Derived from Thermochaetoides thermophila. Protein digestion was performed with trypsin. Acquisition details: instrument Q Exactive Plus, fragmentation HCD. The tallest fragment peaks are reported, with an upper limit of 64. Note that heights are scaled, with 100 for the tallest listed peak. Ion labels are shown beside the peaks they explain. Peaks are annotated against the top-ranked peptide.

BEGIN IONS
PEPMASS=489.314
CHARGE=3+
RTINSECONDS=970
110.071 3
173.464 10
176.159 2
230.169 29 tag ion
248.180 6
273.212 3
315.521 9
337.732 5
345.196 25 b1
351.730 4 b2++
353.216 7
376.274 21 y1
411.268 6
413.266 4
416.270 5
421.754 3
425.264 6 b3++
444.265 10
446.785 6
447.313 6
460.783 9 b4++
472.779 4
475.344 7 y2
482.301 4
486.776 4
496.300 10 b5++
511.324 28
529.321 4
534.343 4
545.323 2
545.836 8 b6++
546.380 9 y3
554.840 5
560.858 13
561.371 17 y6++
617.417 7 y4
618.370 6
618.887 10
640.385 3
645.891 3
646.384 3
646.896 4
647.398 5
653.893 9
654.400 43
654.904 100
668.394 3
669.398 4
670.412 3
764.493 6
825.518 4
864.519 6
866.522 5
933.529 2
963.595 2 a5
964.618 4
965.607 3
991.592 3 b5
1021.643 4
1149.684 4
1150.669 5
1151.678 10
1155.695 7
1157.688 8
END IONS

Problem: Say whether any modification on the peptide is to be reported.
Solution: Yes, as follows: a TMT 6/10/11-plex tag on the N-terminus, a TMT 6/10/11-plex tag on K2 and a TMT 6/10/11-plex tag on K7.

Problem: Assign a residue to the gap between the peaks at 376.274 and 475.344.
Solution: The gap amounts to 99.070; the matching residue is valine (V) at residue mass 99.068.

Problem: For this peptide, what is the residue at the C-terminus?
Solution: Lysine [K].

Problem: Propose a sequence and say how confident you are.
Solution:
  [+229.1629]-DK[+229.1629]FAAVK[+229.1629] (confident, 99%)

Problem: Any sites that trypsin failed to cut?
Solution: Missed cleavage count: 1; located after K2.

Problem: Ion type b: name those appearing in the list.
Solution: b1, b2, b3, b4, b5 and b6.